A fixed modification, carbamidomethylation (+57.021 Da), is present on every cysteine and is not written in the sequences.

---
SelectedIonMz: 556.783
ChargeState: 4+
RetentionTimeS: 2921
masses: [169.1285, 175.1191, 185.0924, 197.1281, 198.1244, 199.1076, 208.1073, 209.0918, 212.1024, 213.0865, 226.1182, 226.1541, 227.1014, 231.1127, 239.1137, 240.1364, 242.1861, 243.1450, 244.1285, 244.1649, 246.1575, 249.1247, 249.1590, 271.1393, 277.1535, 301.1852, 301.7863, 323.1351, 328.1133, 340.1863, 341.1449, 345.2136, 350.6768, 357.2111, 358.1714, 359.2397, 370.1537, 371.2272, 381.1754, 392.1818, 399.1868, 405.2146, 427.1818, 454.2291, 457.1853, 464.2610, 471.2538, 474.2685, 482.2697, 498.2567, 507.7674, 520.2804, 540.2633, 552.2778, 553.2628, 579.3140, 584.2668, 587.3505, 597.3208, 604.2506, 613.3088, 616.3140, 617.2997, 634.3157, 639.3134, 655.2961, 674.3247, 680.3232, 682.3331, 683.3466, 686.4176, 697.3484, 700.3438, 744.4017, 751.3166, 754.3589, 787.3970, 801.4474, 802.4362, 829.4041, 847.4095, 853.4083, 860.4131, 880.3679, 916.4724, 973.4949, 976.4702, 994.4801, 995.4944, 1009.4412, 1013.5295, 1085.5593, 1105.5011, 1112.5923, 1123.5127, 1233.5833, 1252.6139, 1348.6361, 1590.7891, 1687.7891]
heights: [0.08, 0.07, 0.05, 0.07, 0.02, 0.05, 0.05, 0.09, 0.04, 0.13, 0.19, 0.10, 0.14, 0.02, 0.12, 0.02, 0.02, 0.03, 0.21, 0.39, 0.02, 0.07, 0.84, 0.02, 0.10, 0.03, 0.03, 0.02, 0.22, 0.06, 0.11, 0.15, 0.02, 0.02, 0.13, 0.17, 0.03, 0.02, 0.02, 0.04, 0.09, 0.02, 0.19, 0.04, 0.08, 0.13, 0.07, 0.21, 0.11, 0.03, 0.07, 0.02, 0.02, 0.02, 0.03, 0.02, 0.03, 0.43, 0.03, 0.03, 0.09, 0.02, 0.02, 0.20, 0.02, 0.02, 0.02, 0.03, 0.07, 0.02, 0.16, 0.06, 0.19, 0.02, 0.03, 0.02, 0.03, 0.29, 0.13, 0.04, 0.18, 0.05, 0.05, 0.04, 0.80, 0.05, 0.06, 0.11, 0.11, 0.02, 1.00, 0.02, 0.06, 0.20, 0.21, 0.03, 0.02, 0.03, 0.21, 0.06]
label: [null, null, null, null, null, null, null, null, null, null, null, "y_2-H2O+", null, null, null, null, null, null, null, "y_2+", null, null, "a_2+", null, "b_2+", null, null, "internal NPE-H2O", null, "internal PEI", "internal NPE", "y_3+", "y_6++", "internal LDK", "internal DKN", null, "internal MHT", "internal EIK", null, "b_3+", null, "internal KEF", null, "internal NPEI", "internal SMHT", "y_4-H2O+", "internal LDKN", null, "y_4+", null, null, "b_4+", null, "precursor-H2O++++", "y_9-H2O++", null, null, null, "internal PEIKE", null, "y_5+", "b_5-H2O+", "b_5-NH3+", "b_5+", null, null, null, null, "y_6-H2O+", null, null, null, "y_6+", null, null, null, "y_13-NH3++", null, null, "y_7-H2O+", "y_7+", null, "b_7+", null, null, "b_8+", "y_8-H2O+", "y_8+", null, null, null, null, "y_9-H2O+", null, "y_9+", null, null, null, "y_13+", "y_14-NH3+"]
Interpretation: YLDKNPEIKEFFSMHTPK 0.99
Molecular formula: C103H154N24O29S
Calculated monoisotopic mass: 2223.1034 Da
Intensity explained: 40%
Cleavages seen: 14 of 17
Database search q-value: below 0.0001
Measured neutral mass: 2223.103 Da

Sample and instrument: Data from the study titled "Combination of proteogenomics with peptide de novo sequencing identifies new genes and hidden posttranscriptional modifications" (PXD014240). Species sampled: Sordaria macrospora. Sample conditions: strain: R19027 (wild type); genotype: wild type; genome: PRJNA391581; material: mycelium; time: 7 days; medium: BMM liquid medium; method: trypsin digestion, pH 8. Digestion enzyme: trypsin.